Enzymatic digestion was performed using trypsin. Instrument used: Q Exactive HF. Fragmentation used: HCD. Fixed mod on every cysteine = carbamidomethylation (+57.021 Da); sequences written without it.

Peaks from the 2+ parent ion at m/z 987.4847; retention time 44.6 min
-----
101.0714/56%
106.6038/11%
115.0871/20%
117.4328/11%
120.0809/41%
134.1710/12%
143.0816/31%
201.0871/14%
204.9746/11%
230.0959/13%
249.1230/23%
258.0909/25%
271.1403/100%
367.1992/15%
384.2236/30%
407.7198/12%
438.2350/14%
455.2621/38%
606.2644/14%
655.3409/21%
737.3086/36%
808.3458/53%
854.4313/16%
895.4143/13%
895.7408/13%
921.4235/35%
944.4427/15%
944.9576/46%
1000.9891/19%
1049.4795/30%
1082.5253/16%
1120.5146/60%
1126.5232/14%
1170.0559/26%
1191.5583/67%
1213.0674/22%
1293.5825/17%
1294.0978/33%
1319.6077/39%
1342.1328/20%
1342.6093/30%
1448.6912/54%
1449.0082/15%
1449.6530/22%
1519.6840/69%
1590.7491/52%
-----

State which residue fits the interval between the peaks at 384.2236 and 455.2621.
The gap comes to 71.0385. The residue that fits is alanine (A), residue mass 71.0371.

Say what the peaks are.
606.2644 -> y5 | 737.3086 -> y6 | 808.3458 -> y7 | 921.4235 -> y8 | 1049.4795 -> y9 | 1120.5146 -> y10 | 1191.5583 -> y11 | 1319.6077 -> y12 | 1519.6840 -> y14 | 1590.7491 -> y15 | 143.0816 -> b2 | 271.1403 -> b3 | 384.2236 -> b4 | 455.2621 -> b5 | 655.3409 -> b7 | 854.4313 -> b9 | 367.1992 -> b4-NH3 | 438.2350 -> b5-NH3 | 115.0871 -> a2 | 201.0871 -> internal-AE | 101.0714 -> Q immonium

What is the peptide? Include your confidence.
AAQIAAEQAAQIAMENGMR, very strong

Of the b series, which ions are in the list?
b2, b3, b4, b5, b7 and b9.

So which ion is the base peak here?
The ion b3 accounts for m/z 271.1403: the first 3 residues (AAQ), charge 1+.

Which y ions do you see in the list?
y5, y6, y7, y8, y9, y10, y11, y12, y14 and y15.